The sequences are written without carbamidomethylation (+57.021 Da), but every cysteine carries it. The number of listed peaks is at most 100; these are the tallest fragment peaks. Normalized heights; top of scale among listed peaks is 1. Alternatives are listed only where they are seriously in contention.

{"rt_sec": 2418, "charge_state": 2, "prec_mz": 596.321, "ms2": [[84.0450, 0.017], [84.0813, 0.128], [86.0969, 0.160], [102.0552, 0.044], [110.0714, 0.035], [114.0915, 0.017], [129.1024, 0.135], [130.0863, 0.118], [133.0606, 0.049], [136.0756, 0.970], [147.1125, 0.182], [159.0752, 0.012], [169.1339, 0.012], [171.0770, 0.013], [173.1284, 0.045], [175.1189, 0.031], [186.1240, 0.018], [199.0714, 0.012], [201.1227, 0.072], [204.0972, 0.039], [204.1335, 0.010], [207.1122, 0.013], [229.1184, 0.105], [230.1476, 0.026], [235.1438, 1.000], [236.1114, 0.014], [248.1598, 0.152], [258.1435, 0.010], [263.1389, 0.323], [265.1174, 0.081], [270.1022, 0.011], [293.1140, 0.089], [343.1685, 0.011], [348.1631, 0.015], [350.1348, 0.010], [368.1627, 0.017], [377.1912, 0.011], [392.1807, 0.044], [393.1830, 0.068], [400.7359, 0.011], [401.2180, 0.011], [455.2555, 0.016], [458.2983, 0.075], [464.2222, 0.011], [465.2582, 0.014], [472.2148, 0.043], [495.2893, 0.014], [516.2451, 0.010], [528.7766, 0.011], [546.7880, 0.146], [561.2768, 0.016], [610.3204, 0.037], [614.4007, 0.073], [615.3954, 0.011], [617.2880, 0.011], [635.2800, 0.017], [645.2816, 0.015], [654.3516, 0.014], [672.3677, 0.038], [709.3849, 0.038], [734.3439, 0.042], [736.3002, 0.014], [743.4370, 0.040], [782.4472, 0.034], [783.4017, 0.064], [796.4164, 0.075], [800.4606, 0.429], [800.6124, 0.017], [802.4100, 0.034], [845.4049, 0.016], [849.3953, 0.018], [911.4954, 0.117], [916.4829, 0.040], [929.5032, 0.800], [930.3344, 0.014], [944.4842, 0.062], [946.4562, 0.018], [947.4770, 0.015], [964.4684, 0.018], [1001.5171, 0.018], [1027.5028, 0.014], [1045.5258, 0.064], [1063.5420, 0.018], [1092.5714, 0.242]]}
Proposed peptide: VYEGERPLTK, firm, 99%
Monoisotopic mass: 1190.6295 Da; Backbone bonds with an ion: 8 of 9; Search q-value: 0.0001; Source protein: Endoplasmic reticulum chaperone BiP (Hspa5, P20029); Residues whose order the peaks leave open: P7-L8
Peak assignments: 84.0450 [imm(E-H2O)]; 84.0813 [imm(K-NH3)]; 86.0969 [imm(L/I)]; 102.0552 [imm(E)]; 129.1024 [y1-H2O]; 130.0863 [y1-NH3]; 136.0756 [imm(Y)]; 147.1125 [y1]; 230.1476 [y2-H2O]; 235.1438 [a2]; 248.1598 [y2]; 263.1389 [b2]; 265.1174 [int YE-CO]; 293.1140 [int YE]; 350.1348 [int YEG]; 392.1807 [b3]; 400.7359 [y7++]; 458.2983 [y4]; 465.2582 [y8++]; 472.2148 [int EGER]; 546.7880 [y9++]; 614.4007 [y5]; 734.3439 [b6]; 743.4370 [y6]; 782.4472 [y7-H2O]; 800.4606 [y7]; 911.4954 [y8-H2O]; 916.4829 [a8]; 929.5032 [y8]; 944.4842 [b8]; 1045.5258 [b9]; 1092.5714 [y9]

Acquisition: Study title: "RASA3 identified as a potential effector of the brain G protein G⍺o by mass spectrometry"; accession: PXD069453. This sample is of Mus musculus origin. Conditions of this sample: material: whole brain lysate immunoprecipitate; treatment: anti-Gαo IP, GTPγS; dose: 100 µM nucleotide; extract: gel plug in-gel tryptic digest. Enzyme: trypsin. Mass spectrometer used: Q Exactive Plus.